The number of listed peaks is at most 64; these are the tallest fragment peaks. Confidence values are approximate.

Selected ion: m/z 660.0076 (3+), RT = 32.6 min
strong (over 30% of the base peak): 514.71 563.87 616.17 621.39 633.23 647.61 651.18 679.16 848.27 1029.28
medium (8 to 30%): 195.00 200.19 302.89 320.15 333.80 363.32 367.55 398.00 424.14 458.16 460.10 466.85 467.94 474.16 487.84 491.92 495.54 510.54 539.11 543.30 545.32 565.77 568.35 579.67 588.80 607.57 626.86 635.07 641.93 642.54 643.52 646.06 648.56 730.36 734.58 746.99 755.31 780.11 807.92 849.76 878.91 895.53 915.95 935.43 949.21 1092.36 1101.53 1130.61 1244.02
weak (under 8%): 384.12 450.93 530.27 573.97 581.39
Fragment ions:
mz,ion
363.32,y3
474.16,y4-H2O
545.32,b6
565.77,b13^2+
588.80,y11^2+
621.39,y5
679.16,b15^2+
848.27,y7
949.21,y8
1029.28,b12
1130.61,b13
Proposed peptides:
* IGVAM[Oxidation]GSGIGGLTNIEETSR [90%]
Modifications: oxidation on M5
Calculated mass: 1976.9837 Da
Mass error: +8.7 ppm
Bonds covered: 6 of 19
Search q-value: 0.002
Order not fixed by the main ion series: I1-G6, S7-I9, G10-L12, N14-I15, T18-R20

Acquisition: The proteins underwent trypsin digestion. Spectra were acquired by CID fragmentation; the instrument was LTQ Orbitrap. Fragment tolerance: 0.5 m/z.